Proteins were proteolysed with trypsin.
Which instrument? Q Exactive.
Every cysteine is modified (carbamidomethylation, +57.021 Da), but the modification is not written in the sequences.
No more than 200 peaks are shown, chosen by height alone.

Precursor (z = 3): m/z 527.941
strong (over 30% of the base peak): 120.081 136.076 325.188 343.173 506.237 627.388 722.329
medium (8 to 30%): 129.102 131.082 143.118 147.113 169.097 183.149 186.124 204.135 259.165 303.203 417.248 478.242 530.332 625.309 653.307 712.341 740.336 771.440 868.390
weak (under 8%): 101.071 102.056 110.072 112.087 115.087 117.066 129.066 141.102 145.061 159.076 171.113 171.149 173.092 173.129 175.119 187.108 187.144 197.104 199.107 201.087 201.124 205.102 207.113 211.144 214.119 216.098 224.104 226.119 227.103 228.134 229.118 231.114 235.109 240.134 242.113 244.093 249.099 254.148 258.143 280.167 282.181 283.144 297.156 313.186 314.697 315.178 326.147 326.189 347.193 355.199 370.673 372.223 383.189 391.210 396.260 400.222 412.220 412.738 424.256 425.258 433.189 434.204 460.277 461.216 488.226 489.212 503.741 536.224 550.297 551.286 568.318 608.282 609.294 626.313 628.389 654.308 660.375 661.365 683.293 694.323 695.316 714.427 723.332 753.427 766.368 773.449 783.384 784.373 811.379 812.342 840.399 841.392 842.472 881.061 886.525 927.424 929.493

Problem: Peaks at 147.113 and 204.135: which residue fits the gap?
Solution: Here the gap is 57.022, a match for glycine (G) with its residue mass of 57.021.

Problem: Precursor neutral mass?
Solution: Result 1580.801 Da; calc: (m/z − 1.00728) × 3.

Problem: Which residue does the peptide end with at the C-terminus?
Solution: Lysine [K].

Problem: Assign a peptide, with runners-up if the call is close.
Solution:
- RGEYFSAGSPLNVGK	0.99

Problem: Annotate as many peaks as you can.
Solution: [(101.071, "internal-AG-CO"), (102.056, "immonium E"), (112.087, "immonium R-NH3"), (117.066, "internal-GS-CO"), (120.081, "immonium F"), (129.066, "internal-AG"), (129.102, "y1-H2O"), (131.082, "internal-SA-CO"), (136.076, "immonium Y"), (145.061, "internal-GS"), (147.113, "y1"), (159.076, "internal-SA"), (183.149, "internal-PL-CO"), (186.124, "y2-H2O"), (187.108, "y2-NH3"), (197.104, "b2-NH3"), (204.135, "y2"), (207.113, "internal-FS-CO"), (211.144, "internal-PL"), (214.119, "internal-NV"), (216.098, "internal-SAG"), (224.104, "internal-GSP-H2O"), (228.134, "internal-LN"), (235.109, "internal-FS"), (242.113, "internal-GSP"), (303.203, "y3"), (315.178, "a3"), (325.188, "internal-PLN"), (326.147, "b3-NH3"), (326.189, "internal-PLN 13C"), (343.173, "b3"), (355.199, "internal-GSPL"), (370.673, "b6++"), (400.222, "y4-NH3"), (412.220, "internal-SPLN"), (412.738, "y9-H2O++"), (417.248, "y4"), (424.256, "internal-PLNV"), (425.258, "internal-PLNV 13C"), (478.242, "a4"), (488.226, "b4-H2O"), (489.212, "b4-NH3"), (506.237, "b4"), (530.332, "y5"), (625.309, "a5"), (626.313, "a5 13C"), (627.388, "y6"), (628.389, "y6 13C"), (653.307, "b5"), (654.308, "b5 13C"), (712.341, "a6"), (722.329, "b6-H2O"), (723.332, "b6-H2O 13C"), (740.336, "b6"), (753.427, "y8-H2O"), (771.440, "y8"), (783.384, "a7"), (811.379, "b7"), (840.399, "a8"), (842.472, "y9"), (868.390, "b8")]